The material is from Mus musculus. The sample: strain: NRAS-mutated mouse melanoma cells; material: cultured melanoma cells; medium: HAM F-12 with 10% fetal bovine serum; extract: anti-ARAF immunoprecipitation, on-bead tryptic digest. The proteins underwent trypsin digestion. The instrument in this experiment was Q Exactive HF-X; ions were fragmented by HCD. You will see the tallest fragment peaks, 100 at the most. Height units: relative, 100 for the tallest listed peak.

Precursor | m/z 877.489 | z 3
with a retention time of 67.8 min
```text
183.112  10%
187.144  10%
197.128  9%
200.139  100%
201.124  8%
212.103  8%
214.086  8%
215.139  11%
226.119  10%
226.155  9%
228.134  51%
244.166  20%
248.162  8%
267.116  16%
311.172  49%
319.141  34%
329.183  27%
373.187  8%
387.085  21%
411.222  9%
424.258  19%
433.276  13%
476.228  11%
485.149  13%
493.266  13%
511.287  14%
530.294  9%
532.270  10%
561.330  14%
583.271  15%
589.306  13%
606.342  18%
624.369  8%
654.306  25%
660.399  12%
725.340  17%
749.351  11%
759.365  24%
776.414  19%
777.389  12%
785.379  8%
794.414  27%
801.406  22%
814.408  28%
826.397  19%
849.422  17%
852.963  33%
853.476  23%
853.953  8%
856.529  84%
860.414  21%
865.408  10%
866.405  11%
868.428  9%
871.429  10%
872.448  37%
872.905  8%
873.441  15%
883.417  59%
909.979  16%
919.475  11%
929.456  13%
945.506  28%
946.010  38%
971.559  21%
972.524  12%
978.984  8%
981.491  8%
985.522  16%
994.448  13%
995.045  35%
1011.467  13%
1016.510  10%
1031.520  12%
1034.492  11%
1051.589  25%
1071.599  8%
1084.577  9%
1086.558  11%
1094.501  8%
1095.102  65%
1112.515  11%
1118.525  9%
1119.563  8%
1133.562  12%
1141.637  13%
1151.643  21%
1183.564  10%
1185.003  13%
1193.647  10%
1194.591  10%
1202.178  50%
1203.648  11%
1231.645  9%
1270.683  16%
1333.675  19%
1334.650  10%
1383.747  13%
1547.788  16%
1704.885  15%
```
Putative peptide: NITLSLVANPSHLEAVDPVVQGKTK
P(correct): 99%
Monoisotopic mass: 2629.4439 Da; Bonds covered: 16 of 24; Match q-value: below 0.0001; From protein: 2-oxoglutarate dehydrogenase-like, mitochondrial (Ogdhl, E9Q7L0); Observed mass: 2629.445 Da; Stretches of unproven order: N1-I2, P10-L13, A15-V16, P18-V19, G22-K23, T24-K25
Peak identities:
- 183.112: LS-H2O internal
- 187.144: IT-CO internal
- 197.128: PV internal
- 200.139: a2
- 201.124: LS internal
- 212.103: NP internal
- 215.139: IT internal
- 228.134: b2
- 248.162: y2
- 311.172: b3-H2O
- 329.183: b3
- 411.222: VDPV internal
- 424.258: b4-H2O
- 433.276: y4
- 511.287: b5-H2O
- 561.330: y5
- 624.369: b6-H2O
- 660.399: y6
- 852.963: y16(2+)
- 856.529: y8
- 909.979: y17(2+)
- 945.506: y18(2+)
- 946.010: y18(2+) iso1
- 971.559: y9
- 995.045: y19(2+)
- 1051.589: y20(2+)
- 1095.102: y21(2+)
- 1141.637: y11
- 1151.643: y22(2+)
- 1193.647: y23-NH3(2+)
- 1202.178: y23(2+)
- 1270.683: y12